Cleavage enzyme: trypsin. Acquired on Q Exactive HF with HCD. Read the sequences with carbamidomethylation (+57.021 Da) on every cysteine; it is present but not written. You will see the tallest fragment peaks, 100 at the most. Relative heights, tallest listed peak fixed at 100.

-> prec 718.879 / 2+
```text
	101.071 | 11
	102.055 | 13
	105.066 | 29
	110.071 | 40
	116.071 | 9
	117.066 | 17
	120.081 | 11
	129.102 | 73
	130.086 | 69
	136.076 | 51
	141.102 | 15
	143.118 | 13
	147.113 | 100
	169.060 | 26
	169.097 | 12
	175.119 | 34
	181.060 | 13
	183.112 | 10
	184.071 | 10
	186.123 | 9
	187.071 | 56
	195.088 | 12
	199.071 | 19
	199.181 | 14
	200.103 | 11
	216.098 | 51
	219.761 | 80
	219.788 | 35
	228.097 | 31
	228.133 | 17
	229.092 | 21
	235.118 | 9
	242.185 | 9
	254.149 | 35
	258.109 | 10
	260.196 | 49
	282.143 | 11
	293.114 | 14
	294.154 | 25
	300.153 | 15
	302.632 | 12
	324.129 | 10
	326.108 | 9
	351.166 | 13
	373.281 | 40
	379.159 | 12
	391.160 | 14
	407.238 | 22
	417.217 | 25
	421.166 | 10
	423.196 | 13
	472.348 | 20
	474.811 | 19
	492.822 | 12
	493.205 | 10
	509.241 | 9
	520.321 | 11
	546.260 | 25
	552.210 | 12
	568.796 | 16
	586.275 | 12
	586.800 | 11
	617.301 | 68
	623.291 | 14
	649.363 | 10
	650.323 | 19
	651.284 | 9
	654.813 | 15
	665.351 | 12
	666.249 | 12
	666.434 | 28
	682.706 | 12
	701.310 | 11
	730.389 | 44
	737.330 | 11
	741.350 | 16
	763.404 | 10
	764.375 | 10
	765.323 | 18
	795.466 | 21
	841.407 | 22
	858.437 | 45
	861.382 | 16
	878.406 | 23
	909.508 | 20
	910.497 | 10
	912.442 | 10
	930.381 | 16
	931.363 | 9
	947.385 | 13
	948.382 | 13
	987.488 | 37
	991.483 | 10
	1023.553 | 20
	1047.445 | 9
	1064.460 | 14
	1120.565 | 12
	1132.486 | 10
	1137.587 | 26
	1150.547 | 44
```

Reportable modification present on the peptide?
The answer is no.

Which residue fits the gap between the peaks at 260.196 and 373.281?
The gap is 113.085, which matches leucine or isoleucine (L/I), residue mass 113.084.

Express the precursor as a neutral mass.
By the relation M = (m/z − 1.00728) × 2, M is 1435.743 Da.

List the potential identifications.
EGINNNEGHVLIK 0.99

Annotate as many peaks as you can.
147.11: y(1); 260.20: y(2); 373.28: y(3); 472.35: y(4); 666.43: y(6); 795.47: y(7); 909.51: y(8); 1023.55: y(9); 1137.59: y(10); 187.07: b(2); 300.15: b(3); 1064.46: b(10); 129.10: y(1)-H2O; 130.09: y(1)-NH3; 242.19: y(2)-H2O; 1120.57: y(10)-NH3; 169.06: b(2)-H2O; 282.14: b(3)-H2O; 947.39: b(9)-H2O; 948.38: b(9)-NH3; 1047.45: b(10)-NH3; 102.06: a(1); 294.15: internal GHV; 324.13: internal EGH; 407.24: internal GHVL; 423.20: internal EGHV; 110.07: immonium H

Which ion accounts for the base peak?
That's y(1) at m/z 147.113, in other words the last residue (K), charge 1+.